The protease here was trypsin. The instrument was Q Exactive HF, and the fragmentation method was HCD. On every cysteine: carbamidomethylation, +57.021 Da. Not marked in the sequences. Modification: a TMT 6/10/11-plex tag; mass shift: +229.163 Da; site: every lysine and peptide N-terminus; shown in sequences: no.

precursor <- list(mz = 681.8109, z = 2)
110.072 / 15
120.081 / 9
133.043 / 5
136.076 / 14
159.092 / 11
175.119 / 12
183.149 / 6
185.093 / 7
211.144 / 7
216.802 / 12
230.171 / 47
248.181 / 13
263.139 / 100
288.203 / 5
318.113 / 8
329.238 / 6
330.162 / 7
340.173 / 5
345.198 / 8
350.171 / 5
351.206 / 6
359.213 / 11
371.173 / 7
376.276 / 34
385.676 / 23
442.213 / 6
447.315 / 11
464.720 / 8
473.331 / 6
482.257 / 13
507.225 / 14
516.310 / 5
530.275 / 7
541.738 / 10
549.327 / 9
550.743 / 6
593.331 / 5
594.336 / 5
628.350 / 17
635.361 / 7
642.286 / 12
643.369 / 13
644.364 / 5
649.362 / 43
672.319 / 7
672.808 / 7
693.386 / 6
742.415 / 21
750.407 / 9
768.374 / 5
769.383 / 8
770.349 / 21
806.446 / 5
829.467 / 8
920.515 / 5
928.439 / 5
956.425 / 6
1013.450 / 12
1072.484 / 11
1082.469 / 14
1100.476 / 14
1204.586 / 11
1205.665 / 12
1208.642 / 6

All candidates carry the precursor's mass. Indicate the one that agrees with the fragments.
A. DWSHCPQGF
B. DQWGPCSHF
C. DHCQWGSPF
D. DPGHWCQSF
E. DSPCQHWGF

Option C, DHCQWGSPF. In terms of matched b and y ions, the counts are 1 for A, 1 for B, 12 for C, 1 for D and 1 for E.

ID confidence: almost certain
Fragment assignments: 263.139 = y2, 350.171 = y3, 345.198 = b1, 482.257 = b2, 642.286 = b3, 770.349 = b4, 385.676 = b4 2+, 956.425 = b5, 1013.450 = b6, 507.225 = b6 2+, 1100.476 = b7, 550.743 = b7 2+, 1082.469 = b7-H2O, 541.738 = b7-H2O 2+, 1072.484 = a7, 672.808 = prec-H2O 2+, 110.072 = imm H, 120.081 = imm F, 133.043 = imm C(cam), 159.092 = imm W, 230.171 = cleaved tag